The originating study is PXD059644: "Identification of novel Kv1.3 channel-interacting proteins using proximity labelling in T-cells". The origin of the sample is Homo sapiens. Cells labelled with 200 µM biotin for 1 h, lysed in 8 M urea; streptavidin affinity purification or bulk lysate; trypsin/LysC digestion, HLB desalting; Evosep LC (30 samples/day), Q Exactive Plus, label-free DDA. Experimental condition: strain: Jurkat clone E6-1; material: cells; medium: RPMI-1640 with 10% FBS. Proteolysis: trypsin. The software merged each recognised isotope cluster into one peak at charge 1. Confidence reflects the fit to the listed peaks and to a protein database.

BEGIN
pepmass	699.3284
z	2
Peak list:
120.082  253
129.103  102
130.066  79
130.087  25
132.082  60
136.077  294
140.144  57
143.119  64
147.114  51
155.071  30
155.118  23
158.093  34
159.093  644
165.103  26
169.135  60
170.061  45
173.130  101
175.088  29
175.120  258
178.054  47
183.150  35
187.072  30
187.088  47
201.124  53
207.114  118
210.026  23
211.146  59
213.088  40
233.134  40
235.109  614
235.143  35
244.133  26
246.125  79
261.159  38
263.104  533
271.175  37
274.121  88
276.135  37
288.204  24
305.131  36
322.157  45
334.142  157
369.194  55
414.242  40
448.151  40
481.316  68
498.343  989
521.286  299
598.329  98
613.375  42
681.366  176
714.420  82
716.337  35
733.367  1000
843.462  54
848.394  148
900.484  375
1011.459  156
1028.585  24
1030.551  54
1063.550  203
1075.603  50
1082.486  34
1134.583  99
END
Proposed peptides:
  LSWYDPDFQAR: 99%
Elemental formula: C65H88N16O19
Bonds covered: 6 of 10
Source protein: T-cell surface glycoprotein CD5 (CD5, P06127)
Neutral mass: 1396.642 Da
Residues whose order the peaks leave open: L1-S2, P6-D7, F8-A10
Assigned peaks:
| m/z | ion |
|---|---|
| 120.08 | F immonium |
| 136.08 | Y immonium |
| 158.09 | y1-17 |
| 159.09 | W immonium |
| 173.13 | a2 |
| 175.12 | y1 |
| 201.12 | b2 |
| 369.19 | b3-18 |
| 521.29 | y4 |
| 716.34 | y6-17 |
| 733.37 | y6 |
| 848.39 | y7 |
| 1011.46 | y8 |